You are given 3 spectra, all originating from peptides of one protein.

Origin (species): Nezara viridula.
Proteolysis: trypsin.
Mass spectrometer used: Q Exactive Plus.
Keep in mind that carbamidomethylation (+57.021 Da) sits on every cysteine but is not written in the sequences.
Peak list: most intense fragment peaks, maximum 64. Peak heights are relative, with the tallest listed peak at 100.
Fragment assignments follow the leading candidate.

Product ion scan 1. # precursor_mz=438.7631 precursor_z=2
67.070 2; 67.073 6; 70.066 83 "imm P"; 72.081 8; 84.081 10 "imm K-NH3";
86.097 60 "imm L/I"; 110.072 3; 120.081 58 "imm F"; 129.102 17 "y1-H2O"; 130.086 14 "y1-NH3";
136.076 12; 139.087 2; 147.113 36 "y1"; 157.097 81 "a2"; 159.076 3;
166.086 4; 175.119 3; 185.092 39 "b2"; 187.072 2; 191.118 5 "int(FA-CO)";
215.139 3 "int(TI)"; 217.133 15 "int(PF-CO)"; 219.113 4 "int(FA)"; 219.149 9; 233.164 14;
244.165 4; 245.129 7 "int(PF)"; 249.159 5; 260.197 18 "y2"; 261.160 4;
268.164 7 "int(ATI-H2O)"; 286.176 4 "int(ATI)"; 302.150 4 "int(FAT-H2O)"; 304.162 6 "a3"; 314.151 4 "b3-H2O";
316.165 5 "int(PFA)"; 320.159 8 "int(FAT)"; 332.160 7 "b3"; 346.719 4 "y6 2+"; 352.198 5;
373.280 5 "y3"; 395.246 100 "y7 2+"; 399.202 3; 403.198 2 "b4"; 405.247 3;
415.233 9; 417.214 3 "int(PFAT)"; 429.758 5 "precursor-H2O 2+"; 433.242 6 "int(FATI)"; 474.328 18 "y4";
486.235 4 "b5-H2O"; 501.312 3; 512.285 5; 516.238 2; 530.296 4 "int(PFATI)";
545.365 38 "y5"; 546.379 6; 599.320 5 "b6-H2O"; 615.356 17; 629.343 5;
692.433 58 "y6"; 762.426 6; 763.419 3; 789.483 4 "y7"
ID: SPFATIIK (0.99)

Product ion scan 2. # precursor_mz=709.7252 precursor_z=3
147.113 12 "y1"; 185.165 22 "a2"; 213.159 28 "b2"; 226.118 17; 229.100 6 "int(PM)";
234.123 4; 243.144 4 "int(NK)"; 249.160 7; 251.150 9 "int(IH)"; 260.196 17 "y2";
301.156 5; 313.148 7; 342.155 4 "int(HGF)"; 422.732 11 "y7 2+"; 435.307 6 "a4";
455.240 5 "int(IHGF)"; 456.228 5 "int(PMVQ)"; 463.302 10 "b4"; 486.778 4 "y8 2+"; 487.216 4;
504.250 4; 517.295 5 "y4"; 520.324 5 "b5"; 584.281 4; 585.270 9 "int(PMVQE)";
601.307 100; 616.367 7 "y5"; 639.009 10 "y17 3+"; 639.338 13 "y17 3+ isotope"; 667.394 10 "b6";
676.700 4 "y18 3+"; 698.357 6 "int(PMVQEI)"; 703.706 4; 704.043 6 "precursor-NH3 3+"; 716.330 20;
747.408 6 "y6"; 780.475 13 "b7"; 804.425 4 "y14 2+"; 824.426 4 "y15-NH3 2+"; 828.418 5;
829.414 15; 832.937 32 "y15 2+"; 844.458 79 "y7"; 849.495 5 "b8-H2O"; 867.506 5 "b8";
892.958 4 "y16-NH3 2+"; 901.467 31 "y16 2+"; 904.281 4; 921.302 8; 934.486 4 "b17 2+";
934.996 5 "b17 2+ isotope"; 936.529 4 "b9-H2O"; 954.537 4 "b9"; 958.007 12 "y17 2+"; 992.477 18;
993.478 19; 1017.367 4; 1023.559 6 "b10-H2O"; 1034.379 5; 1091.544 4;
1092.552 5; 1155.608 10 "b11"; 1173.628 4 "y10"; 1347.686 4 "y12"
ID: VLIHGFLSSSNKPMVQEIK (0.99)

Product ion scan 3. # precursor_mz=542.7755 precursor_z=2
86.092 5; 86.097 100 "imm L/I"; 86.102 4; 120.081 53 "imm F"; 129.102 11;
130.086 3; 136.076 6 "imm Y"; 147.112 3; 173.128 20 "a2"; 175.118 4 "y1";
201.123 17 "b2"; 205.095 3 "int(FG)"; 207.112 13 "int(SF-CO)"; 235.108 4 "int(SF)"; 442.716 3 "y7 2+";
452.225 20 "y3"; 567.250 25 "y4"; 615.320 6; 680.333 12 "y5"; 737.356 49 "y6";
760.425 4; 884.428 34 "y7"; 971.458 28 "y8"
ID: ISFGIDYNR (0.99)

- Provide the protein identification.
  Lipase domain-containing protein (NEZAVI_LOCUS15143, A0A9P0MXJ0).

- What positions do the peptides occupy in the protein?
  VLIHGFLSSSNKPMVQEIK (528-546), ISFGIDYNR (565-573), SPFATIIK (759-766).

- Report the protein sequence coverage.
  The sequence coverage is 36 of 768 residues, equal to 5%.